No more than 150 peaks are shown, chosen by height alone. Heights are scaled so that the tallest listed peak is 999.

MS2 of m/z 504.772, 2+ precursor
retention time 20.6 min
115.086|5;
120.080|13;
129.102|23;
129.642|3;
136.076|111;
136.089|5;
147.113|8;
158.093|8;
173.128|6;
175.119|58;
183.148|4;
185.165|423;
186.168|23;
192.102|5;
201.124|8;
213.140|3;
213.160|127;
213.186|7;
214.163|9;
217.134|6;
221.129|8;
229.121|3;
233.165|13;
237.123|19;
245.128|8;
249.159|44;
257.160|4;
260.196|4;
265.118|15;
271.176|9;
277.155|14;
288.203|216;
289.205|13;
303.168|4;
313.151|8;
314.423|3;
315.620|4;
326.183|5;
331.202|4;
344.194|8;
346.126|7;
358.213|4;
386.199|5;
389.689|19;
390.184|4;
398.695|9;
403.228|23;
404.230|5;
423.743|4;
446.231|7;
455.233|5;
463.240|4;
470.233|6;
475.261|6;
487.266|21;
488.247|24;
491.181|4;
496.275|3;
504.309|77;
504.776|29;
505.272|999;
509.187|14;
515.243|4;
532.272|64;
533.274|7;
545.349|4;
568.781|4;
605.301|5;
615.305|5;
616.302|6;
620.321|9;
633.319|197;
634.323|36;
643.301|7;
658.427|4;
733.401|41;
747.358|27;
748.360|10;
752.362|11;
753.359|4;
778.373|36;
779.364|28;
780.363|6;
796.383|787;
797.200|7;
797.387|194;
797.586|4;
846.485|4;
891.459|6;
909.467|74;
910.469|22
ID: VIYTEDLR - very high
Modified residues: none | Monoisotopic mass: 1007.5288 Da | Backbone bonds with an ion: 7 of 7 | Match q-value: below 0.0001 | Source protein: DNA-directed RNA polymerase subunit beta' (rpoC, B2UQY1) | Residues: 960-967 | Order not fixed by the main ion series: none
Marked peaks: 136.076 (imm(Y)); 158.093 (y_1-NH3); 175.119 (y_1); 185.165 (a_2); 186.168 (a_2 13C); 213.160 (b_2); 214.163 (b_2 13C); 237.123 (internal YT-CO); 249.159 (internal IY-CO); 265.118 (internal YT); 271.176 (y_2-NH3); 277.155 (internal IY); 288.203 (y_2); 289.205 (y_2 13C); 346.126 (internal TED); 358.213 (b_3-H2O); 386.199 (y_3-NH3); 389.689 (y_6-H2O^2); 390.184 (y_6-NH3^2); 398.695 (y_6^2); 403.228 (y_3); 404.230 (y_3 13C); 446.231 (y_7-H2O^2); 455.233 (y_7^2); 509.187 (internal YTED); 515.243 (y_4-NH3); 532.272 (y_4); 533.274 (y_4 13C); 615.305 (y_5-H2O); 633.319 (y_5); 634.323 (y_5 13C); 778.373 (y_6-H2O); 779.364 (y_6-NH3); 780.363 (y_6-NH3 13C); 796.383 (y_6); 797.387 (y_6 13C); 891.459 (y_7-H2O); 909.467 (y_7); 910.469 (y_7 13C)

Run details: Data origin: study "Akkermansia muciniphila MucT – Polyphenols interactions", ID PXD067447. Source organism: Akkermansia muciniphila ATCC BAA-835. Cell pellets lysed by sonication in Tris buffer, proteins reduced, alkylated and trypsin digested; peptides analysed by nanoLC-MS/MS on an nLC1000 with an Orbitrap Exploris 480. Sample details: strain: MucT (ATCC BAA-835); material: cells; medium: basal medium; treatment: vehicle control; time: 21 h. Digestion: trypsin. MS2 spectra: HCD, acquired on Orbitrap Exploris 480.